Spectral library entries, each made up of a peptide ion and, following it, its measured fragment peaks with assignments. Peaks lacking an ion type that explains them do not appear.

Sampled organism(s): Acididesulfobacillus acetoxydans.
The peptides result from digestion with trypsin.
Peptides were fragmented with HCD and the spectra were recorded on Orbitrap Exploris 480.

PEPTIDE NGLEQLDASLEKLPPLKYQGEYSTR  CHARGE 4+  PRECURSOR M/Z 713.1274
BEGIN PEAKS
* {101.072, 117} (imm(Q))
* {102.056, 94} (imm(E))
* {136.076, 435} (imm(Y))
* {172.073, 286} (b2)
* {175.121, 125} (y1)
* {268.130, 124} (b3-NH3)
* {285.157, 410} (b3)
* {480.247, 115} (y12+++)
* {671.349, 105} (y11++)
* {708.876, 138} (p-NH3++++)
* {719.874, 1000} (y12++)
* {754.904, 166} (b14++)
* {776.414, 113} (y13++)
* {812.754, 104} (y21+++)
* {855.777, 171} (y22+++)
* {893.473, 112} (y23+++)
* {904.999, 115} (y15++)
* {1003.458, 253} (y8)
* {1005.032, 124} (y17++)
* {1040.561, 105} (y18++)
* {1098.074, 157} (b20++)
* {1154.629, 206} (y20++)
* {1438.753, 194} (y12)
END PEAKS
Estimated confidence: confident

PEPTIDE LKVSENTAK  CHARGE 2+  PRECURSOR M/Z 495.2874
BEGIN PEAKS
* {129.103, 1000} (y1-H2O)
* {130.087, 24} (y1-NH3)
* {147.114, 40} (y1)
* {218.152, 23} (y2)
* {225.161, 26} (b2-NH3)
* {242.188, 145} (b2)
* {319.200, 32} (y3)
* {323.245, 17} (b3-H2O)
* {341.257, 69} (b3)
* {429.741, 14} (y8-H2O++)
* {430.234, 48} (y8-NH3++)
* {432.175, 12} (int SENT)
* {433.243, 46} (y4)
* {438.746, 249} (y8++)
* {486.779, 18} (p-NH3++)
* {562.285, 29} (y5)
* {631.303, 19} (y6-H2O)
* {649.318, 382} (y6)
* {730.380, 46} (y7-H2O)
* {731.369, 37} (y7-NH3)
* {748.388, 868} (y7)
* {843.459, 10} (b8)
* {876.484, 52} (y8)
END PEAKS
Estimated confidence: confident